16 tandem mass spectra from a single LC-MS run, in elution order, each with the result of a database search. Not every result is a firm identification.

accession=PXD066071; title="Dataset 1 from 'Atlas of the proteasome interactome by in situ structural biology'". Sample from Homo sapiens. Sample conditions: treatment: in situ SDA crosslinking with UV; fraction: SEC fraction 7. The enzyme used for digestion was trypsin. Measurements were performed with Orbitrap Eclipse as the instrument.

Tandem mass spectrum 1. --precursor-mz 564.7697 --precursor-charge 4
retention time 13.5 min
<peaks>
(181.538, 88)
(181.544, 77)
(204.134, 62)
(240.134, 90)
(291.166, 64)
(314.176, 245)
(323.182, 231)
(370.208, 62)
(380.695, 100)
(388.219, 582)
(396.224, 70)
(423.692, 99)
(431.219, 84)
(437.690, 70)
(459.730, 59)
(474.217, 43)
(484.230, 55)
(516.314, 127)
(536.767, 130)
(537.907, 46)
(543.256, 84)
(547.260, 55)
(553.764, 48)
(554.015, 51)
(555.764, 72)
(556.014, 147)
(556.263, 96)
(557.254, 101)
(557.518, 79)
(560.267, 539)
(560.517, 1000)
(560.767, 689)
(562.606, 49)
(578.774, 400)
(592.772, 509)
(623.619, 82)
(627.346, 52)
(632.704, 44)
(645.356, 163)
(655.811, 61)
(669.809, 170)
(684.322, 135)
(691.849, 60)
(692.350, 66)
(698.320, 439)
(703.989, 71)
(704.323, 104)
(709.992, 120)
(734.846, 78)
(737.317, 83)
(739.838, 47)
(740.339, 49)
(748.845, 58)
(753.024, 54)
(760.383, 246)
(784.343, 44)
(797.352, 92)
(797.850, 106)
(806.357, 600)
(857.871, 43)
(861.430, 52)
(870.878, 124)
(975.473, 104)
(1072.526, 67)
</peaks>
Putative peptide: no reliable match

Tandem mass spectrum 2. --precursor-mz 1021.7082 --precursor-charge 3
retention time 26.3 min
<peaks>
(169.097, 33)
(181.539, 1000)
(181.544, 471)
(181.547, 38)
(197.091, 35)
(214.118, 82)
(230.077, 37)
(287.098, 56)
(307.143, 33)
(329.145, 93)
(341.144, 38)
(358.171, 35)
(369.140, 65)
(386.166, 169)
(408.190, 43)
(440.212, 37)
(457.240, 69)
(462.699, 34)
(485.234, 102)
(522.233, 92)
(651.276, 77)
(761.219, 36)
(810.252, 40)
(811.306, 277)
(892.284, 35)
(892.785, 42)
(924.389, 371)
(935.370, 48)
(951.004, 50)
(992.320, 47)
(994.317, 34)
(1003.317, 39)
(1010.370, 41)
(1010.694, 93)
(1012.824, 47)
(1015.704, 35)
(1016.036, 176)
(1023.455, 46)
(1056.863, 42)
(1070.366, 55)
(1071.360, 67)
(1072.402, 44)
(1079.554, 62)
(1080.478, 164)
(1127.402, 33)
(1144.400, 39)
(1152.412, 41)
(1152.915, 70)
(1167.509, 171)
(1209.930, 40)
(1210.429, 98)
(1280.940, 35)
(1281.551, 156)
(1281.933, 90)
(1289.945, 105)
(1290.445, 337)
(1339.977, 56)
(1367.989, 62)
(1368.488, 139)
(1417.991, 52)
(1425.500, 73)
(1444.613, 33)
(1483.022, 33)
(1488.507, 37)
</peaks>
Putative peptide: VNDGVC(+57.02)DC(+57.02)C(+57.02)DGTDEYNSGVIC(+57.02)ENTC(+57.02)K, carrying a sodium ion in place of a proton (+21.982 Da) at an undetermined site
Estimated confidence: high, 90%
Organism: Homo sapiens
Assignments: b_2-NH3 197.091, b_2 214.118, internal-ND 230.077, internal-NDG 287.098, y_2 307.143, b_3 329.145, a_4 358.171, b_4-NH3 369.140, b_4 386.166, y_3 408.190, a_5 457.240, y_7++ 462.699, b_5 485.234, y_4 522.233, y_5 651.276, y_6 811.306, y_7 924.389, precursor-H2O+++ 1015.704, precursor-NH3+++ 1016.036, y_8 1023.455, y_18++ 1072.402, y_9 1080.478, y_19++ 1152.412, y_19++ isotope 1152.915, y_10 1167.509, y_20++ 1209.930, y_20++ isotope 1210.429, y_21-H2O++ 1280.940, y_11 1281.551, y_21++ 1289.945, y_23++ 1367.989, y_23++ isotope 1368.488, y_24++ 1425.500, y_12 1444.613

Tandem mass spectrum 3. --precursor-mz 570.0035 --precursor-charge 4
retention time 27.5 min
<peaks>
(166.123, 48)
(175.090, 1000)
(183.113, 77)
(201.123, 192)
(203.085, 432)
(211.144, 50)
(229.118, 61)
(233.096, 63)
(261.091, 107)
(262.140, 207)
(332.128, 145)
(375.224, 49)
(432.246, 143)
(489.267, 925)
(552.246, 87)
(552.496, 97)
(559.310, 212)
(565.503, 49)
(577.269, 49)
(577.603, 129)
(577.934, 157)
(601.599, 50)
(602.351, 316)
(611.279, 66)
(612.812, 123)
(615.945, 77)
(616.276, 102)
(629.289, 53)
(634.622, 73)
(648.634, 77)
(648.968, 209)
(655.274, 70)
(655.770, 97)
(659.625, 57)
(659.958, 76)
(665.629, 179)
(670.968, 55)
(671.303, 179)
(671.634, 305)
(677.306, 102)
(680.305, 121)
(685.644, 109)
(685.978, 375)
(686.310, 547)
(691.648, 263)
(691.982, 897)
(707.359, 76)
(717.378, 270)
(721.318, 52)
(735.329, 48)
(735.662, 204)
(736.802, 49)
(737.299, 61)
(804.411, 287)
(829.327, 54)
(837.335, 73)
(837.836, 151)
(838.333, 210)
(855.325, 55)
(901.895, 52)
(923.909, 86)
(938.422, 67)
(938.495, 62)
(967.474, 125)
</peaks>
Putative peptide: AMEVDERPTEQYSDIGGLDK with an aluminium ion in place of three protons (+23.958 Da) (unlocalised)
Estimated confidence: high, 90%
Organism: Homo sapiens
Assignments: a_2 175.090, internal-EV-CO 201.123, b_2 203.085, internal-EV 229.118, internal-ME-CO 233.096, internal-ME 261.091, y_2 262.140, b_3 332.128, y_3 375.224, y_4 432.246, y_5 489.267, y_19++++ 552.246, y_19++++ isotope 552.496, precursor-H2O++++ 565.503, y_15+++ 577.934, y_6 602.351, y_16+++ 616.276, b_11++ 655.770, y_7 717.378, b_12++ 737.299, y_8 804.411, b_14-H2O++ 829.327, b_14++ 838.333, b_7 855.325, y_16++ 923.909, y_9 967.474

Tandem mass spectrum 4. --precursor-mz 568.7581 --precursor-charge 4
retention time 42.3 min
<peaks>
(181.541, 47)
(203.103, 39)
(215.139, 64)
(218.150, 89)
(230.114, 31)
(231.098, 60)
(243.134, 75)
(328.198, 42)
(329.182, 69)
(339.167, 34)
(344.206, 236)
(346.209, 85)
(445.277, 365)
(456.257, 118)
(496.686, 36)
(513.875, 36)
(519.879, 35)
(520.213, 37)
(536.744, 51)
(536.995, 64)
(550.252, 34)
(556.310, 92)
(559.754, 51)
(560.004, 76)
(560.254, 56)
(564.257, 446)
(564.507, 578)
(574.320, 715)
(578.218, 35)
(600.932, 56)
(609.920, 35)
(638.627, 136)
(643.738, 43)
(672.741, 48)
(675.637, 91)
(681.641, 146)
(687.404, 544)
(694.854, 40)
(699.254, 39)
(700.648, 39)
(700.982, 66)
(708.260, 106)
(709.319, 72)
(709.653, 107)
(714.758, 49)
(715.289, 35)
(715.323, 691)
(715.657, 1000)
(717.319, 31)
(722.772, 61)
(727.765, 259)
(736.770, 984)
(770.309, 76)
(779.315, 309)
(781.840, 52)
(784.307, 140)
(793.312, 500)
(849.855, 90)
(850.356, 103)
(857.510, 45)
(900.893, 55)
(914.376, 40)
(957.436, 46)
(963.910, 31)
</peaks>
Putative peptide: GATELTHEDYMEGILEVQAK, carrying a calcium ion in place of two protons (+37.947 Da) at an undetermined site
Estimated confidence: high, 90%
Organism: Homo sapiens
Assignments: internal-TE-CO 203.103, internal-LT 215.139, y_2 218.150, b_3 230.114, internal-TE 231.098, internal-EL 243.134, y_3-H2O 328.198, y_3-NH3 329.182, y_6++ 344.206, y_3 346.209, y_4 445.277, b_9++ 496.686, y_18++++ 536.744, y_18++++ isotope 536.995, y_5-H2O 556.310, precursor-H2O++++ 564.257, precursor-NH3++++ 564.507, y_5 574.320, b_10++ 578.218, y_15+++ 600.932, y_16+++ 638.627, b_11++ 643.738, y_17+++ 681.641, y_6 687.404, b_12-H2O++ 699.254, b_12++ 708.260, y_18+++ 715.323, y_18+++ isotope 715.657, y_12++ 717.319, b_13-H2O++ 727.765, b_13++ 736.770, y_13++ 781.840, b_14-H2O++ 784.307, b_14++ 793.312, b_15++ 849.855, b_15++ isotope 850.356, y_8 857.510, y_15++ 900.893, b_16++ 914.376, y_16++ 957.436, b_17++ 963.910

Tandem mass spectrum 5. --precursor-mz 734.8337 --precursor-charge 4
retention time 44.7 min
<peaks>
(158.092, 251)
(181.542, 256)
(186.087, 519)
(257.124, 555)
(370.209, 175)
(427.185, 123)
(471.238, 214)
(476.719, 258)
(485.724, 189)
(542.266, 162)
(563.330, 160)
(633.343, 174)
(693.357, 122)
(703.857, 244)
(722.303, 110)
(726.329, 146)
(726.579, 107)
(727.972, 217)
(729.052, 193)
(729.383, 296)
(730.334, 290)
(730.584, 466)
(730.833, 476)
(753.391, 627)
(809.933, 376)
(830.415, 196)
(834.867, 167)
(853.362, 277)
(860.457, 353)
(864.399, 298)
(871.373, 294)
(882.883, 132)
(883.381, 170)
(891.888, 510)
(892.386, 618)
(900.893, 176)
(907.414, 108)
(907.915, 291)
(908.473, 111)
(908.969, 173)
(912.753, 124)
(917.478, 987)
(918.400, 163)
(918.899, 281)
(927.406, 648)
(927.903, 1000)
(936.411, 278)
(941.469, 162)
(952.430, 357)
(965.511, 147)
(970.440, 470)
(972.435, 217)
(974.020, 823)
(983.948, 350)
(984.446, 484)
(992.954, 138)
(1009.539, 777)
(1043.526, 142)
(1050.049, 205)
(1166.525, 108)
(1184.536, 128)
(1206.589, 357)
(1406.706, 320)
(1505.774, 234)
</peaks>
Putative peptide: NSVC(+57.02)HTATVIANSFMHC(+57.02)GTTSD(-18.01)QFLR
Estimated confidence: very low, 10%
Competing matches: NSVC(+57.02)HTATVIANSFMHC(+57.02)GTT(-18.01)SDQFLR [very low, 10%]; NSVC(+57.02)HTATVIANS(-18.01)FMHC(+57.02)GTTSDQFLR [very low, 10%]
Assignments for the leading candidate: y_1-NH3 158.092, b_8-H2O++ 427.185, b_9-H2O++ 476.719, b_9++ 485.724, b_10++ 542.266, y_4 563.330, precursor-H2O++++ 730.334, precursor-NH3++++ 730.584, precursor-NH3++++ isotope 730.833, y_7-H2O 830.415, y_14++ 834.867, b_8-H2O 853.362, b_8 871.373, y_15-H2O++ 882.883, y_15-NH3++ 883.381, y_15++ 891.888, y_15++ isotope 892.386, y_16-H2O++ 918.400, y_16-NH3++ 918.899, y_16++ 927.406, y_16++ isotope 927.903, b_9-H2O 952.430, b_9 970.440, y_17++ 983.948, y_17++ isotope 984.446, y_10 1166.525

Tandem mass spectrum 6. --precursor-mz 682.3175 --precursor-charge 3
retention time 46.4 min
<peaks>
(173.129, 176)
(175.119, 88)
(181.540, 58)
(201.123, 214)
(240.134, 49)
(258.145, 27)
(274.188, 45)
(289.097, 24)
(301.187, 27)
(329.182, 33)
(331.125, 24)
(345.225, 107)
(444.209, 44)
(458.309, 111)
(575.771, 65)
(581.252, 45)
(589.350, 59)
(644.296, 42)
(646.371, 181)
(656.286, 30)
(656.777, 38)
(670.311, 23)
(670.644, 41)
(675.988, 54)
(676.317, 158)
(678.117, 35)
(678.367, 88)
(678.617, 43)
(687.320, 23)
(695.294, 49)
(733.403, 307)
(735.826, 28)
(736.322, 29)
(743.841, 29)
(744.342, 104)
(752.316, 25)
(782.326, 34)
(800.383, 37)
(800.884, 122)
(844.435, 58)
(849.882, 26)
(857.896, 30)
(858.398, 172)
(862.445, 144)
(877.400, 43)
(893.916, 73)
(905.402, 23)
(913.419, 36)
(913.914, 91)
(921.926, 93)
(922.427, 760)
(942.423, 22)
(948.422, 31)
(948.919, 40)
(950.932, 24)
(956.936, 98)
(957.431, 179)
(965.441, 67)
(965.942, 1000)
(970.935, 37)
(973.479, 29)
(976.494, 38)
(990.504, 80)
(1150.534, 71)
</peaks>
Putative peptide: ISGADINSIC(+57.02)QESGMLAVR with an aluminium ion in place of three protons (+23.958 Da) (unlocalised)
Estimated confidence: high, 90%
Organism: Homo sapiens
Assignments: a_2 173.129, y_1 175.119, b_2 201.123, b_3-H2O 240.134, b_3 258.145, y_2 274.188, internal-C(+57.02)Q 289.097, a_4 301.187, b_4 329.182, y_3 345.225, y_4 458.309, y_10++ 575.771, b_6 581.252, y_5 589.350, y_6 646.371, precursor-H2O+++ 676.317, b_7 695.294, y_7 733.403, b_8 782.326, y_8-H2O 844.435, y_15-H2O++ 849.882, y_8 862.445, b_9-H2O 877.400, y_17-H2O++ 913.914, y_18-H2O++ 957.431, y_9-NH3 973.479, y_9 990.504, y_10 1150.534

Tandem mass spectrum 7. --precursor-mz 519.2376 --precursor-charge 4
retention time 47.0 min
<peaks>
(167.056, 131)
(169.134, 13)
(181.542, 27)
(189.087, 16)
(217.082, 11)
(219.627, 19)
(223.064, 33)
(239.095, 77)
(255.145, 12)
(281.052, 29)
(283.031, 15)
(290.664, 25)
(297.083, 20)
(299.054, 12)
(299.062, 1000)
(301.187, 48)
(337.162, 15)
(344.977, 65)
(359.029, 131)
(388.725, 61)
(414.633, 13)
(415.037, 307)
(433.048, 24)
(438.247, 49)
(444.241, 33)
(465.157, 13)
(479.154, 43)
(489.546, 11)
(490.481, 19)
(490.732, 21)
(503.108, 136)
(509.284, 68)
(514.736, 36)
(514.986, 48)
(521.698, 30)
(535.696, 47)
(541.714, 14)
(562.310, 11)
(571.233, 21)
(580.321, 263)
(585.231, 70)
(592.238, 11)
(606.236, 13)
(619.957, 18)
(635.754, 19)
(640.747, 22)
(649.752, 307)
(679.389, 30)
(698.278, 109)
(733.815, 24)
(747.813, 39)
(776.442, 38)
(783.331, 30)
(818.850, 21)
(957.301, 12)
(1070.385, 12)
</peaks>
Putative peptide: DTSEDIEELVEPVAAHGPK with a calcium ion in place of two protons (+37.947 Da); the site is not settled
Estimated confidence: high, 90%
Organism: Homo sapiens
Assignments: a_2 189.087, b_2 217.082, y_4++ 219.627, y_5++ 255.145, y_6++ 290.664, y_3 301.187, internal-AAHG 337.162, y_8++ 388.725, y_4 438.247, y_9-H2O++ 444.241, y_18++++ 490.481, y_18++++ isotope 490.732, y_5 509.284, precursor-H2O++++ 514.736, precursor-NH3++++ 514.986, y_6 580.321, y_17+++ 619.957, y_7 679.389, y_8 776.442, b_8 957.301, b_9 1070.385

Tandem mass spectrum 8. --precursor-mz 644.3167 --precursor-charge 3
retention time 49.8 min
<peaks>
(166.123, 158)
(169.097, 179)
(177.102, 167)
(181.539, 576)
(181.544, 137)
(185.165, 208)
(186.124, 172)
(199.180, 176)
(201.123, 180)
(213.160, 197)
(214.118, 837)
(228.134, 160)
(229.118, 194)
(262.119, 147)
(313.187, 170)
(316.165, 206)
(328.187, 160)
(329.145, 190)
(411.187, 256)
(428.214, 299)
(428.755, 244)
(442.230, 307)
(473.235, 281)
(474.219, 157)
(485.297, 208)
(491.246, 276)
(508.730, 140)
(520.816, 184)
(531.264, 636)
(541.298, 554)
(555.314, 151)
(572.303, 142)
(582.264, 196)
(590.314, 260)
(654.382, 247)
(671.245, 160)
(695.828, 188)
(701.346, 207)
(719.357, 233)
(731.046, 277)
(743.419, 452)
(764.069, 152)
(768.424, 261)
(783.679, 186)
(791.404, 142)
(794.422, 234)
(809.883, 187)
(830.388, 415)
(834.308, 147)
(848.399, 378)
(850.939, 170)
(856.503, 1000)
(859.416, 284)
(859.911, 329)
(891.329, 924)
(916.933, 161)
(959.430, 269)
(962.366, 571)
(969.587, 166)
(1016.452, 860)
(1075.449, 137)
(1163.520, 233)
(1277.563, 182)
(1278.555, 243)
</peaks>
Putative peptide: VNVDIINFGE(-18.01)EEVNTEK
Estimated confidence: moderate, 75%
Competing matches: VNVDIINFGEE(-18.01)EVNTEK [very low, 15%]
Assignments for the leading candidate: a_2 186.124, internal-DI-CO 201.123, b_2 214.118, internal-IN 228.134, internal-DI 229.118, internal-NF 262.119, b_3 313.187, internal-VDI 328.187, internal-NVD 329.145, b_4-NH3 411.187, b_4 428.214, internal-NVDI 442.230, y_4-H2O 473.235, y_4-NH3 474.219, y_4 491.246, y_9++ 508.730, b_5 541.298, y_5-H2O 572.303, y_10++ 582.264, y_5 590.314, b_6 654.382, y_12++ 695.828, y_6-H2O 701.346, y_6 719.357, b_7 768.424, y_14++ 809.883, y_7-H2O 830.388, y_7 848.399, y_15++ 859.416, y_15++ isotope 859.911, y_8 959.430, y_9 1016.452, y_10 1163.520, y_11 1277.563, y_11 isotope 1278.555

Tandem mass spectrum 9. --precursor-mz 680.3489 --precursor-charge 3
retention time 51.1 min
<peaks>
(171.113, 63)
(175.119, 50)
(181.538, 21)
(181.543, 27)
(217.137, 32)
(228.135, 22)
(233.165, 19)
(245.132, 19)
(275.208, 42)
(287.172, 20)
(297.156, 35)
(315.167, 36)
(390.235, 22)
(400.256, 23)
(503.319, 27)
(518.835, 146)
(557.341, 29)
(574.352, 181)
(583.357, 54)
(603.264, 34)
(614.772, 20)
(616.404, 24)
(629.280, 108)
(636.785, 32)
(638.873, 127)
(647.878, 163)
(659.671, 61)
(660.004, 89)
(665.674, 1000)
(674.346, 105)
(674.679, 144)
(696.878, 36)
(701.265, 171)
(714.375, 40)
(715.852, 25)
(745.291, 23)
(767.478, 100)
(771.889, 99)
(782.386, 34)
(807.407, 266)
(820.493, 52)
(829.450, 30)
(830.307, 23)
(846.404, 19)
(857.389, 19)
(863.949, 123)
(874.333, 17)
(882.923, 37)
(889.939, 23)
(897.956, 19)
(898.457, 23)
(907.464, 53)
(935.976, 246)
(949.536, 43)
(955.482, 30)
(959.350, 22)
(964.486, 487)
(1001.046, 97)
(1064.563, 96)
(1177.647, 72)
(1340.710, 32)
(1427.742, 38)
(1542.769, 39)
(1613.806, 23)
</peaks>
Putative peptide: MLVTFDEELRPLPVSVR, carrying a calcium ion in place of two protons (+37.947 Da) at an undetermined site
Estimated confidence: low, 40%
Assignments: y_1 175.119, a_2 217.137, b_2 245.132, y_9++ 518.835, y_5 557.341, y_10-H2O++ 574.352, y_10++ 583.357, b_10++ 636.785, y_11-H2O++ 638.873, y_11++ 647.878, precursor-H2O+++ 674.346, precursor-NH3+++ 674.679, y_12-NH3++ 715.852, b_6 745.291, y_7 767.478, b_7 874.333, y_15++ 897.956, y_15++ isotope 898.457

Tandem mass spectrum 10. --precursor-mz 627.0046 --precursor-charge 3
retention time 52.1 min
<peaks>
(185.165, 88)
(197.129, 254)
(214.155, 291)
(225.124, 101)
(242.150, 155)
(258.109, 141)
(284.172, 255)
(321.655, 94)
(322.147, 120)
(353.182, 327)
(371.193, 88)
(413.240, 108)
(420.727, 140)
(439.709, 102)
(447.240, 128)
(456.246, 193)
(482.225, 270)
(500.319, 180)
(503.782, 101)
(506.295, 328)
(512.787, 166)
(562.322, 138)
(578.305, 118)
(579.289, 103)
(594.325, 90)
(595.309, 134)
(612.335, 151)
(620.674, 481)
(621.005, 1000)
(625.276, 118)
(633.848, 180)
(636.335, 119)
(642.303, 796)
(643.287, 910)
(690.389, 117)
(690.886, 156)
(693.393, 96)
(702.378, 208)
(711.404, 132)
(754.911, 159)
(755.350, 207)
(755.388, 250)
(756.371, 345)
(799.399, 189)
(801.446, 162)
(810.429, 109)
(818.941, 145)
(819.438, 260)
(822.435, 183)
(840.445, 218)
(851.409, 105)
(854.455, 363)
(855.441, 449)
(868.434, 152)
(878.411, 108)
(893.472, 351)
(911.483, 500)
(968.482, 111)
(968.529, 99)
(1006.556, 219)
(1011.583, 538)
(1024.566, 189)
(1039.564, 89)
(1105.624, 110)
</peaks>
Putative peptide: QIQELVEAIVLPM(+15.99)N(+0.98)HK
Estimated confidence: moderate, 70%
Assignments: a_2 214.155, b_2-NH3 225.124, b_2 242.150, internal-QE 258.109, y_2 284.172, y_5++ 322.147, b_3-NH3 353.182, internal-IQE 371.193, internal-LVEA 413.240, b_4-NH3 482.225, y_5-CH4SO 579.289, b_5-H2O 594.325, b_5-NH3 595.309, b_5 612.335, precursor-H2O+++ 621.005, y_5 643.287, y_12++ 690.886, b_6-H2O 693.393, b_6 711.404, y_6 756.371, y_14-H2O++ 810.429, y_14++ 819.438, b_7-H2O 822.435, b_7 840.445, y_7 855.441, b_8-H2O 893.472, b_8 911.483, y_8 968.529, b_9-H2O 1006.556, b_9 1024.566, y_9 1039.564, b_10-H2O 1105.624

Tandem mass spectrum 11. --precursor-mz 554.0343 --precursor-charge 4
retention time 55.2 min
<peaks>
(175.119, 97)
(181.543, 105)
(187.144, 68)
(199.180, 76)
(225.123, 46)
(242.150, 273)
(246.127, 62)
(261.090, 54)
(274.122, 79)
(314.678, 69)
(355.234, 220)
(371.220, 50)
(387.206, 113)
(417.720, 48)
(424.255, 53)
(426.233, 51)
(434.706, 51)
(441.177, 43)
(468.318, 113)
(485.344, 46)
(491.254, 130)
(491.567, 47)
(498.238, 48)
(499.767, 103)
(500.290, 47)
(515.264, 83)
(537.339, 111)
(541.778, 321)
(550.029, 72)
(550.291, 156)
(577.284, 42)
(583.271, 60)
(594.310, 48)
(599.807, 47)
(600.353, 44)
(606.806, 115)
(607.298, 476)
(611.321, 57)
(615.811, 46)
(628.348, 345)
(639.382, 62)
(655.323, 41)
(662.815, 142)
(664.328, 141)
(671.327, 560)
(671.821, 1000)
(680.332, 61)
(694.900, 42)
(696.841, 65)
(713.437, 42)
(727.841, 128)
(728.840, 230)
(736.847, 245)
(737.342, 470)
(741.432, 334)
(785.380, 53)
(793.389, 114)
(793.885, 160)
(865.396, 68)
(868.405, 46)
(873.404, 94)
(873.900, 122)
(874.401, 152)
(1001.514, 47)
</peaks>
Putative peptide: IQLLC(+57.02)LME(-18.01)MTFTRPANHR
Estimated confidence: moderate, 70%
Competing matches: IQLLC(+57.02)LMEMT(-18.01)FTRPANHR [very low, 10%]
Assignments for the leading candidate: y_1 175.119, b_2-NH3 225.123, b_2 242.150, internal-LC(+57.02)-CO 246.127, internal-LC(+57.02) 274.122, b_3 355.234, internal-LLC(+57.02) 387.206, y_7-NH3++ 417.720, y_7++ 426.233, b_4 468.318, y_8-NH3++ 491.254, y_12+++ 491.567, y_8++ 499.767, internal-LLC(+57.02)L 500.290, internal-QLLC(+57.02) 515.264, y_9-NH3++ 541.778, y_9++ 550.291, y_5-NH3 577.284, y_5 594.310, a_5 600.353, y_10-H2O++ 606.806, y_10-NH3++ 607.298, b_5-NH3 611.321, y_10++ 615.811, b_5 628.348, y_11-NH3++ 662.815, y_11++ 671.327, b_17+++ 680.332, a_6 713.437, y_12-H2O++ 727.841, y_12++ 736.847, b_6 741.432, y_13++ 793.389, y_13++ isotope 793.885, y_14++ 873.404, y_14++ isotope 873.900, y_14++ 2nd isotope 874.401

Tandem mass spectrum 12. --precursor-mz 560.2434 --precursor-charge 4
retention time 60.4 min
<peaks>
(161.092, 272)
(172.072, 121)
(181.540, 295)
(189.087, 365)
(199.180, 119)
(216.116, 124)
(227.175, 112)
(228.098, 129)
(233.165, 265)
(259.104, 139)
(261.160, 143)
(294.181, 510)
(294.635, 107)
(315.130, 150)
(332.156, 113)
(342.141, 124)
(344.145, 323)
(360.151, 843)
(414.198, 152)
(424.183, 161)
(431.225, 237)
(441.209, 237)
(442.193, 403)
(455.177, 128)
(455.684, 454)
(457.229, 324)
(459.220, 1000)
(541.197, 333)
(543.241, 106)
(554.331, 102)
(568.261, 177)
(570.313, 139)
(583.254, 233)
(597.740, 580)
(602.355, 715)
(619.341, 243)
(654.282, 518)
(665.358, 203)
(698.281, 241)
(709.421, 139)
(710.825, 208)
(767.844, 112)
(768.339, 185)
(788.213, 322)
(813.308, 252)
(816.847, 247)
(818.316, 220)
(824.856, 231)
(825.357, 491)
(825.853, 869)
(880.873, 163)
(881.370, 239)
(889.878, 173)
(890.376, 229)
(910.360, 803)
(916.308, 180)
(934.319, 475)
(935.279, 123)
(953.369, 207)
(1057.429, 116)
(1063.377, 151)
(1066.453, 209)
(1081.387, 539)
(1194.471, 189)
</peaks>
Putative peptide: no peptide assigned

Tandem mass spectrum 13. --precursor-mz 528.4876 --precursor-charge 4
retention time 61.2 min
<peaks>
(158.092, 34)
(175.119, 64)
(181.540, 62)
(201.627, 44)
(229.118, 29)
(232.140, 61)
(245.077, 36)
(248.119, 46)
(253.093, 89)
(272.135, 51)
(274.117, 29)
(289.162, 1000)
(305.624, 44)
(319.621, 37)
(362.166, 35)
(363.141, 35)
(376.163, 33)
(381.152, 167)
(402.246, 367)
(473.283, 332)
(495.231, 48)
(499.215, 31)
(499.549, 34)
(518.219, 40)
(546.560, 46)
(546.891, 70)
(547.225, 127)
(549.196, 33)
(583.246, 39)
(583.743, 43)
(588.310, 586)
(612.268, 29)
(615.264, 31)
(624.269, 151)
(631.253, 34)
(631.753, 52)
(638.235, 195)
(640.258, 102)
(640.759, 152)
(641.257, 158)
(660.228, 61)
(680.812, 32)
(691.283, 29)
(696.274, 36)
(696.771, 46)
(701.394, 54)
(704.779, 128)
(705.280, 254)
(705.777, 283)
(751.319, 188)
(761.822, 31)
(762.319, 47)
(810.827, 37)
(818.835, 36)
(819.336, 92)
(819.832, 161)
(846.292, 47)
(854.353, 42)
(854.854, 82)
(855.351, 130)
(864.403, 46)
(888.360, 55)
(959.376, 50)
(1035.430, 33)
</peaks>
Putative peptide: unknown

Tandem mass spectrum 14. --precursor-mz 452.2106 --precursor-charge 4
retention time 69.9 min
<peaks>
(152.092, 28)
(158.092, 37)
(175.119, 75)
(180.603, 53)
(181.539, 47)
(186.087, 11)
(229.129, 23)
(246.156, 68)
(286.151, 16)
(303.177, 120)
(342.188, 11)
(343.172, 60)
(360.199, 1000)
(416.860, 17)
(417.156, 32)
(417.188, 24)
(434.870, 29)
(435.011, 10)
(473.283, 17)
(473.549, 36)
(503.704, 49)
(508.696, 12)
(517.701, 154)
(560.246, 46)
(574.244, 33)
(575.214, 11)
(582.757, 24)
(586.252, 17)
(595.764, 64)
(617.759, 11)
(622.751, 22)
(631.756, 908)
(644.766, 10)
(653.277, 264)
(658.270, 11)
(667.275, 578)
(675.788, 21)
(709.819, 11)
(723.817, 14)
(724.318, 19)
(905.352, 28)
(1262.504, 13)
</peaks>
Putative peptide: AC(+57.02)LIFFDEIDAIGGAR and a calcium ion in place of two protons (+37.947 Da), position not fixed by the fragments
Estimated confidence: low, 40%
Assignments: y_3++ 152.092, y_1-NH3 158.092, y_1 175.119, y_4++ 180.603, internal-GGA 186.087, y_2-NH3 229.129, y_2 246.156, y_3-NH3 286.151, y_3 303.177, y_4-H2O 342.188, y_4-NH3 343.172, y_4 360.199, y_5 473.283, b_7 905.352, b_10 1262.504

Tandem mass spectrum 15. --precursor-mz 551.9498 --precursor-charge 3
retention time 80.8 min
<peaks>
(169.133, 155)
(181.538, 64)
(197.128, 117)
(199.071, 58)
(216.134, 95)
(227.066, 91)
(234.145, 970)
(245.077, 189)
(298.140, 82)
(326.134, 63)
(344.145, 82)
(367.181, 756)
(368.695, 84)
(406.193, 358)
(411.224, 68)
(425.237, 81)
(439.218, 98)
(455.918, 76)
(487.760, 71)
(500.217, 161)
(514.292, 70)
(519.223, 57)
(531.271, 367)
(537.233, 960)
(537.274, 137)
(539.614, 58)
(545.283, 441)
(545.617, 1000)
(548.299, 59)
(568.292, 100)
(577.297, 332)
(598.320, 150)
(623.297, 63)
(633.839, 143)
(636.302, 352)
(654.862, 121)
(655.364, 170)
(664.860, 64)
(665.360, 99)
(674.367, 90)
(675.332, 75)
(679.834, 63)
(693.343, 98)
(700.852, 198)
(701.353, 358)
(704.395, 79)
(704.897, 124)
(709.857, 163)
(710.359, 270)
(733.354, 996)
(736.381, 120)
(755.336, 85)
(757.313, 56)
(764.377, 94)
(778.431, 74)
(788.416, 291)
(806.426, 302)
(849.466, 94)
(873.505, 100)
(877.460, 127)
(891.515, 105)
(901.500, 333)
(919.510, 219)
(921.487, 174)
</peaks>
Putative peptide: unassigned

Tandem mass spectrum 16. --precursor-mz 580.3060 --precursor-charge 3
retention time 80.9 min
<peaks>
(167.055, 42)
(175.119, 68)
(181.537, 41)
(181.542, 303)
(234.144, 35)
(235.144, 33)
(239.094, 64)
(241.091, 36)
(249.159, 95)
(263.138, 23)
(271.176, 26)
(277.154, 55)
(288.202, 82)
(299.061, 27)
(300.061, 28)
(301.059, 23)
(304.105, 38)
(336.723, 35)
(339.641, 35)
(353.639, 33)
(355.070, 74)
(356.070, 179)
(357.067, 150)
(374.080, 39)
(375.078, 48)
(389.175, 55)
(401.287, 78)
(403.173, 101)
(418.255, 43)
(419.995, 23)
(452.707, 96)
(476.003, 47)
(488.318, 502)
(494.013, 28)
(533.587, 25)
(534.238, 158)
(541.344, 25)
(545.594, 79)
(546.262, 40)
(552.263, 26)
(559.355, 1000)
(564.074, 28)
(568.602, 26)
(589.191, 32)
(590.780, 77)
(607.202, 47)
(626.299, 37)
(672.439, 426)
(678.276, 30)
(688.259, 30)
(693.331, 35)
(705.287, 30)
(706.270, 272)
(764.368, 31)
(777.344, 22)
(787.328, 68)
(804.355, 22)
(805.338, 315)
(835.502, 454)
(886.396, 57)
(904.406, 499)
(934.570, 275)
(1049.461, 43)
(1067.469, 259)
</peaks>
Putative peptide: TN(+0.98)DQM(+15.99)VVVYLASLIR
Estimated confidence: moderate, 80%
Competing matches: TNDQ(+0.98)M(+15.99)VVVYLASLIR [very low, 15%]
Organism: Homo sapiens
Assignments for the leading candidate: y_1 175.119, internal-VY-CO 235.144, internal-YL-CO 249.159, internal-VY 263.138, y_2-NH3 271.176, internal-YL 277.154, y_2 288.202, y_6++ 336.723, y_3 401.287, y_7++ 418.255, y_4 488.318, y_5-H2O 541.344, y_5 559.355, b_5-H2O 589.191, b_5 607.202, y_6 672.439, a_6 678.276, b_6-H2O 688.259, b_6 706.270, a_7 777.344, b_7-H2O 787.328, b_7 805.338, y_7 835.502, b_8-H2O 886.396, b_8 904.406, y_8 934.570, b_9-H2O 1049.461, b_9 1067.469